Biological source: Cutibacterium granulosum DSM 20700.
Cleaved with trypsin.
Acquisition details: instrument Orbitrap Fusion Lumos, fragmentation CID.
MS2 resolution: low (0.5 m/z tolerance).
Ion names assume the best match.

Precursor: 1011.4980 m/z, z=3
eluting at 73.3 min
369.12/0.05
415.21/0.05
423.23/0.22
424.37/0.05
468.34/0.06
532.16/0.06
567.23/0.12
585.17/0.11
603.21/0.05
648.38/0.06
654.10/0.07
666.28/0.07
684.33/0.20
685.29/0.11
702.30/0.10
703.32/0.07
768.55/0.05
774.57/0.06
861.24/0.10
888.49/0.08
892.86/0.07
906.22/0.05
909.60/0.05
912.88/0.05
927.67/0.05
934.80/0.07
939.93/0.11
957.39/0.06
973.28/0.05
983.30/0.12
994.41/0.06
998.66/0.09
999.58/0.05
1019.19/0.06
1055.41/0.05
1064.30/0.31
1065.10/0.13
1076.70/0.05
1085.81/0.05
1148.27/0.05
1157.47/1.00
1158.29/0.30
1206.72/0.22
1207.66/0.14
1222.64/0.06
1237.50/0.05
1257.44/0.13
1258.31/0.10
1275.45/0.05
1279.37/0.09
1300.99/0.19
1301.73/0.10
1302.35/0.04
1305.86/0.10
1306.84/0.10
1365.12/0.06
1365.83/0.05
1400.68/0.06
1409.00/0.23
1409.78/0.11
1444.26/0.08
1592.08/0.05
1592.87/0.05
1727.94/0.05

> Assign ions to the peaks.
{"y3+": 423.23, "y7+": 909.60, "y10++": 654.10, "y14++": 892.86, "y17++": 1064.30, "y18++": 1157.47, "y19++": 1206.72, "y20++": 1257.44, "y21++": 1300.99, "y22++": 1365.12, "y23++": 1409.00, "b8+": 906.22, "b22++": 1305.86, "y16-H2O++": 998.66, "b4-H2O+": 415.21, "b6-H2O+": 603.21, "b7-H2O+": 702.30, "b8-H2O+": 888.49, "y3+ M+1": 424.37}

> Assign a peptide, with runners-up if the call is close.
SESESTVWLTQEAYDKLREELDYLK (confidence 99%)

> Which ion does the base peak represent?
m/z 1157.47, ion y18++, the last 18 residues (WLTQEAYDKLREELDYLK), charge 2+.

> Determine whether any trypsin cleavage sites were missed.
No cut occurred after K16 and R18, so the count is 2.

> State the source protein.
Transcription elongation factor GreA (greA, U1F9G1), residues 2 to 26.

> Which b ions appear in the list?
b8 and b22.